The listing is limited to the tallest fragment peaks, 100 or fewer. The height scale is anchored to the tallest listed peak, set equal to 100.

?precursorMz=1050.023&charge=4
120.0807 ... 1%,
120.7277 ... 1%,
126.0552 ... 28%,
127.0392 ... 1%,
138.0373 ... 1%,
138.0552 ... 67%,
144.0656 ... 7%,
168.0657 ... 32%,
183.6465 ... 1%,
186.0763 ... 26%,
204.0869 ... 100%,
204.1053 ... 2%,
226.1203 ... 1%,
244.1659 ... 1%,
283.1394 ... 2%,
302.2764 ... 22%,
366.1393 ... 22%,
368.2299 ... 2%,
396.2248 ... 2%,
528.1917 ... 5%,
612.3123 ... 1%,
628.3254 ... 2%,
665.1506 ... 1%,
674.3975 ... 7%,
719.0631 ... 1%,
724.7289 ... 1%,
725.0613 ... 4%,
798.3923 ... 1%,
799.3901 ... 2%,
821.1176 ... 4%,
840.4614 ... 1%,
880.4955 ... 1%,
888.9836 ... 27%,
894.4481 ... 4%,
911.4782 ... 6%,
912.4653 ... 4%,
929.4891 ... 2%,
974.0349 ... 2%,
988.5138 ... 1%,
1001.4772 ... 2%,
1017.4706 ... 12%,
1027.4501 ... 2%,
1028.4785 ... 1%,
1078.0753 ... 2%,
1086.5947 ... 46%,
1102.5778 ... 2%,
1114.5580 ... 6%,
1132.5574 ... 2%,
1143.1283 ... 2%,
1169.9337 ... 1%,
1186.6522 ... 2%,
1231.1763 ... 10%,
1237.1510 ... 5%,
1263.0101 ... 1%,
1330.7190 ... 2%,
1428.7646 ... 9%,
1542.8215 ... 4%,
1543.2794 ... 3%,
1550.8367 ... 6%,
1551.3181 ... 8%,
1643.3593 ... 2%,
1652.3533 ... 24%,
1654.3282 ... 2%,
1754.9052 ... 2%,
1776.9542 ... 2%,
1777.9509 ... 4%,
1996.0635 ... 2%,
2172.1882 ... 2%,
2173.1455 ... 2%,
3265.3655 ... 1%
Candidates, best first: {"IADTN[Glycan:HexNAc3Hex3]ITSIPQGLPPSLTELHLDGNKISR as its M+1 isotope": 0.90}
PTMs: an N-glycan of composition HexNAc3Hex3 on N5
Calculated monoisotopic mass: 4195.0530 Da
Bonds covered: 8 of 28
Protein match: Decorin (DCN, P07585)
Assignments:
* 138.0552 = oxonium HexNAc fragment
* 144.0656 = oxonium HexNAc fragment
* 168.0657 = oxonium HexNAc-2H2O
* 186.0763 = oxonium HexNAc-H2O
* 204.0869 = oxonium HexNAc
* 226.1203 = internal-PQ
* 283.1394 = internal-PQG
* 366.1393 = oxonium HexHexNAc
* 396.2248 = internal-IPQG
* 528.1917 = oxonium Hex2HexNAc
* 628.3254 = b6
* 674.3975 = y6
* 724.7289 = y20+++
* 725.0613 = y20+++ isotope
* 798.3923 = b8-H2O
* 799.3901 = b8-NH3
* 840.4614 = y15++
* 888.9836 = y16++
* 911.4782 = b9-H2O
* 912.4653 = b9-NH3
* 929.4891 = b9
* 974.0349 = y18++
* 1078.0753 = y20-NH3++
* 1086.5947 = y20++
* 1143.1283 = y21++
* 1186.6522 = y22++
* 1237.1510 = y23++
* 1550.8367 = Y0++
* 1652.3533 = Y1++
* 1776.9542 = y16
* 1777.9509 = y16 isotope
* 2172.1882 = y20

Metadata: Source organism: Homo sapiens. Digest: trypsin. Instrument: Q Exactive HF; fragmentation: HCD.